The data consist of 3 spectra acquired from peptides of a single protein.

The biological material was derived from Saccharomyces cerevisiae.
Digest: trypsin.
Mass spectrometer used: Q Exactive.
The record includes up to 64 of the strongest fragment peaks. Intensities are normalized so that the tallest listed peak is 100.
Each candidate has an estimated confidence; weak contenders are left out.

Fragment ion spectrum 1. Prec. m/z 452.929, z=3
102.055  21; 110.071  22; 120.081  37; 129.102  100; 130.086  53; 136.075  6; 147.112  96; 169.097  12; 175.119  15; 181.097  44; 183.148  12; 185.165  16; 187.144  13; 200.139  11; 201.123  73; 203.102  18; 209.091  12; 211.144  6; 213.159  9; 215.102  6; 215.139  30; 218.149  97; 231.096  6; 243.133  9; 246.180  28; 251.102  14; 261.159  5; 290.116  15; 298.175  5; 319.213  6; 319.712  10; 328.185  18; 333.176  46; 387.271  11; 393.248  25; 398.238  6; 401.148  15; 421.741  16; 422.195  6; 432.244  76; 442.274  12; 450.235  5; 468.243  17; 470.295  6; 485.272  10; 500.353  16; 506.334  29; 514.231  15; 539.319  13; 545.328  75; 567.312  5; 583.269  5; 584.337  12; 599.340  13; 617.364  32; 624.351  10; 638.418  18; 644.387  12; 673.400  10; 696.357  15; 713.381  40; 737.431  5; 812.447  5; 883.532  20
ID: DIKIENVLVDAK
Match probability: 99%
Next best: none
Identified fragments: y1-H2O at 129.102 | y2 at 218.149 | y1 at 147.112 | y4 at 432.244 | y5 at 545.328 | a2 at 201.123 | y1-NH3 at 130.086 | y3 at 333.176 | b6 at 713.381 | internal-IE-CO at 215.139 | Imm-E at 102.055 | internal-LVD at 328.185 | internal-VL-CO at 185.165 | b6-NH3 at 696.357 | b5 at 599.340 | y2-H2O at 200.139 | internal-KIEN at 485.272 | internal-VL at 213.159 | internal-IE at 243.133 | internal-VD at 215.102 | b4 at 470.295 | b7 at 812.447

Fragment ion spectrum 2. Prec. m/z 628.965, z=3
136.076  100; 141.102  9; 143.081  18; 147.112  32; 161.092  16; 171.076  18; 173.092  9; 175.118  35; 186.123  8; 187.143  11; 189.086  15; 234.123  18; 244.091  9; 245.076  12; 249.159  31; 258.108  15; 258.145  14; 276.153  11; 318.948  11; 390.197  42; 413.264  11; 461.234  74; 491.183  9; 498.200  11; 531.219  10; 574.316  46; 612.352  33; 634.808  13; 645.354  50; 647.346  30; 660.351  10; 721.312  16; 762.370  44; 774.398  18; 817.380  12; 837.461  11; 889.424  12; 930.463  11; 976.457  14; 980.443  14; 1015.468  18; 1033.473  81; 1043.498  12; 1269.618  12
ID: STSYGAATIGSDEALANEK
Match probability: 99%
Next best: none
Identified fragments: Imm-Y at 136.076 | y10 at 1033.473 | y4 at 461.234 | y6 at 645.354 | y5 at 574.316 | y3 at 390.197 | y1 at 147.112 | y7 at 774.398 | b2-H2O at 171.076 | internal-AA at 143.081 | y10-H2O at 1015.468 | b8-H2O at 721.312 | a2 at 161.092 | b3-H2O at 258.108 | b2 at 189.086 | y2-H2O at 258.145 | y9 at 976.457 | y8 at 889.424 | internal-DE at 245.076 | y2 at 276.153 | internal-NE at 244.091 | internal-AT at 173.092

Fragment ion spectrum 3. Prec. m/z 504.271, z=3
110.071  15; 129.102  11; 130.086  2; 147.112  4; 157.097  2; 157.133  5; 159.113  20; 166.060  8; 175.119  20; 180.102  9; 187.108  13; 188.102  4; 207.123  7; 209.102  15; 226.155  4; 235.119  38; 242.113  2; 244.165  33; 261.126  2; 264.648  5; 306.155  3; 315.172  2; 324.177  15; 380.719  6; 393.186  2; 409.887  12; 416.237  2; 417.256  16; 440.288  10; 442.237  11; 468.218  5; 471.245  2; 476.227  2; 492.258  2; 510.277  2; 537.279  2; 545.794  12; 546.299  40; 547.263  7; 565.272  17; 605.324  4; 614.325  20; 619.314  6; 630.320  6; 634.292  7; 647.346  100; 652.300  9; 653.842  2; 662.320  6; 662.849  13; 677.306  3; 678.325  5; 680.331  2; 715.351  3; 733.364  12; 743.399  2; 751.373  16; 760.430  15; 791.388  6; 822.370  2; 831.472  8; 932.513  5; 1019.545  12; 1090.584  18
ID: VSPHASTAITENKR
Match probability: 99%
Next best: none
Identified fragments: y5 at 647.346 | y4 at 546.299 | internal-PH at 235.119 | y11 2+ at 614.325 | a2 at 159.113 | y1 at 175.119 | y10 at 1090.584 | internal-PHASTA at 565.272 | y3 at 417.256 | b8 at 751.373 | y6 at 760.430 | y5 2+ at 324.177 | internal-HA at 209.102 | Imm-H at 110.071 | y12 2+ at 662.849 | b2 at 187.108 | y9 at 1019.545 | y11 3+ at 409.887 | y10 2+ at 545.794 | b8-H2O at 733.364 | y12 3+ at 442.237 | y7 at 831.472 | internal-PH-CO at 207.123 | b7-H2O at 662.320 | y6 2+ at 380.719 | y5-NH3 at 630.320 | y4-H2O 2+ at 264.648 | y8 at 932.513 | y11-H2O 2+ at 605.324 | internal-PHA at 306.155 | b5 at 492.258 | y10-NH3 2+ at 537.279 | y5-H2O 2+ at 315.172 | internal-SPHA at 393.186 | b7 at 680.331 | y9 2+ at 510.277 | y13 3+ at 471.245 | y12-H2O 2+ at 653.842 | y7 2+ at 416.237 | y6-NH3 at 743.399

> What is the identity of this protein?
Serine/threonine-protein kinase AKL1 (AKL1, P38080).

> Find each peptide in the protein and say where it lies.
DIKIENVLVDAK (181-192), STSYGAATIGSDEALANEK (531-549), VSPHASTAITENKR (996-1009).

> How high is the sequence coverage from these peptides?
Sequence coverage is 4% (45 of 1108 residues).